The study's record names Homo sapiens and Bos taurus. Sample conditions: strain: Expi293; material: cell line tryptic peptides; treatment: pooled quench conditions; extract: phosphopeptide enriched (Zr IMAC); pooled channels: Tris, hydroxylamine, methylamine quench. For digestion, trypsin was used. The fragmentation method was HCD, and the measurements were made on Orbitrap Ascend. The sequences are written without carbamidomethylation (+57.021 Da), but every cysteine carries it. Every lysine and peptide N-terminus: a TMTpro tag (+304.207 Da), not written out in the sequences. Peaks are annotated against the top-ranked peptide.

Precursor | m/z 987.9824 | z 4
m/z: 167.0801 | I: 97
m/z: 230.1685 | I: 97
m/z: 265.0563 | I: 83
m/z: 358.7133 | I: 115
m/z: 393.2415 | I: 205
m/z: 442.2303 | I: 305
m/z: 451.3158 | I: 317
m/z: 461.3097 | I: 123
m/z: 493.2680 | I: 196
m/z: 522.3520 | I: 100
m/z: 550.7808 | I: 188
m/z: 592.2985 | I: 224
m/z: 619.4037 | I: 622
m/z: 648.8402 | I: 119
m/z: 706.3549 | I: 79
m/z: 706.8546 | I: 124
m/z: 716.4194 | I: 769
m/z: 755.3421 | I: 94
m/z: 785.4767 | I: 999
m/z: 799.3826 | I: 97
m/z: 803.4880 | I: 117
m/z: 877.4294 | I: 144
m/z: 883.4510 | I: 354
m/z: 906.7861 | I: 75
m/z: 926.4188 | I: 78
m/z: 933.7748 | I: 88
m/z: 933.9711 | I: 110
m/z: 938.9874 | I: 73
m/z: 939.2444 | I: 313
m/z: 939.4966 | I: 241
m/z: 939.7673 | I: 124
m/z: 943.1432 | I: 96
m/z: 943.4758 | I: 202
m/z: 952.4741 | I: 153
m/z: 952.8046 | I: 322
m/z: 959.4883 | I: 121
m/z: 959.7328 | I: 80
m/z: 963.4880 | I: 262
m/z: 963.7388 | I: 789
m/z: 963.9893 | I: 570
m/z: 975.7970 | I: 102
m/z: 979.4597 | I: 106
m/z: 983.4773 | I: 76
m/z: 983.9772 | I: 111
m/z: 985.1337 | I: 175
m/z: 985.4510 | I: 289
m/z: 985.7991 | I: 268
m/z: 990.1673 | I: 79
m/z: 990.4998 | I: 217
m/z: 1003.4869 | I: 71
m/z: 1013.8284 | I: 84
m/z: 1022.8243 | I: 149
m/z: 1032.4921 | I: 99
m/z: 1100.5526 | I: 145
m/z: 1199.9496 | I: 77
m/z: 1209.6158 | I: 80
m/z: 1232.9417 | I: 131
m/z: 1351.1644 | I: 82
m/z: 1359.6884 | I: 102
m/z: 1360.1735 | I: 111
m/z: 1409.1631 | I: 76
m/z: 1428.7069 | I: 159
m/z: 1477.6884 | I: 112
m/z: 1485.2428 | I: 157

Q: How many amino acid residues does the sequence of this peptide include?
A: The peptide is 30 residues long.

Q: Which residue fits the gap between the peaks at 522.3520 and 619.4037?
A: The spacing of 97.0517 matches proline (P), whose residue mass is 97.0528.

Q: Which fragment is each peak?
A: 265.0563 is internal-PS[+79.9663], 393.2415 is y5-H3PO4++, 442.2303 is y5++, 451.3158 is y1, 461.3097 is b1, 493.2680 is b6++, 522.3520 is y2, 550.7808 is b7++, 592.2985 is b8-H3PO4++, 619.4037 is y3, 648.8402 is b9-H3PO4++, 706.3549 is b10-H3PO4++, 706.8546 is b10-H3PO4++ 13C, 755.3421 is b10++, 785.4767 is y5-H3PO4, 799.3826 is b12-H3PO4++, 877.4294 is b14-H3PO4++, 883.4510 is y5, 926.4188 is b14++, 933.9711 is b15-H3PO4++, 943.4758 is y14++, 963.4880 is precursor-H3PO4++++, 963.7388 is precursor-H3PO4++++ 13C, 963.9893 is precursor-H3PO4++++ 13C2, 983.4773 is precursor-H2O++++, 985.1337 is b24+++, 1022.8243 is b25+++, 1032.4921 is b16++, 1100.5526 is b7

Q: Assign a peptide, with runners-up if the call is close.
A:
1. RPTPNDDT[+79.9663]LDEGVGLVHSNIATEHIPS[+79.9663]PAK [near certain]

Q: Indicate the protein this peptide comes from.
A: Hydroxymethylglutaryl-CoA synthase, cytoplasmic (HMGCS1, Q01581, Homo sapiens), residues 469 to 498.

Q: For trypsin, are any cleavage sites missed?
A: The peptide contains none.

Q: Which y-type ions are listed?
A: y1, y2, y3, y5 and y14.

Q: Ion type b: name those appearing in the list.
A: b1, b6, b7, b10, b14, b16, b24 and b25.